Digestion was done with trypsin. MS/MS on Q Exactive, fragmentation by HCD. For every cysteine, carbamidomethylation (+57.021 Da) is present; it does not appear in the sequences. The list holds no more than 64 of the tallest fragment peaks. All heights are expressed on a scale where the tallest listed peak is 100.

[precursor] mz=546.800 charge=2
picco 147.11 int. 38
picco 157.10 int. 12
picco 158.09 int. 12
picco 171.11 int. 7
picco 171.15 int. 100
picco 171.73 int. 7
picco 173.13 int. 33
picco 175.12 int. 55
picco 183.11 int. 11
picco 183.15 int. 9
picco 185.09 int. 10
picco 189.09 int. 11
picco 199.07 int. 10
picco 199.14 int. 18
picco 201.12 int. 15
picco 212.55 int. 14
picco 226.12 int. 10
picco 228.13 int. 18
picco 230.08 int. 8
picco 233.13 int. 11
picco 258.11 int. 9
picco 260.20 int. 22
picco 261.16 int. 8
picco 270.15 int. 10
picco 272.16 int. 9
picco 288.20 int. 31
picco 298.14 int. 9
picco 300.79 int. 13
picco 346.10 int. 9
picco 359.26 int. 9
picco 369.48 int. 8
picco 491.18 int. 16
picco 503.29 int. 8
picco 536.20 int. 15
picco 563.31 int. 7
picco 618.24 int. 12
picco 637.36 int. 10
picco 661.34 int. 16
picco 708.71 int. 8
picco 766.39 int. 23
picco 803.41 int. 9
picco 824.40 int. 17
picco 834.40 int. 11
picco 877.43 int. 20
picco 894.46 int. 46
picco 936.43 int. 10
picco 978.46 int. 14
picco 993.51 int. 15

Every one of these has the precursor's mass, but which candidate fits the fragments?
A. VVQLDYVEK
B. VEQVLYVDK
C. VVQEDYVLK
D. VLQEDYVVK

C, i.e. VVQEDYVLK. In terms of matched b and y ions, the counts are 5 for A, 3 for B, 8 for C and 2 for D.

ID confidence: 99%
Peak annotations:
147.11	y1
171.15	a2
199.14	b2
260.20	y2
359.26	y3
536.20	internal QEDY
637.36	y5
766.39	y6
877.43	y7-NH3
894.46	y7
993.51	y8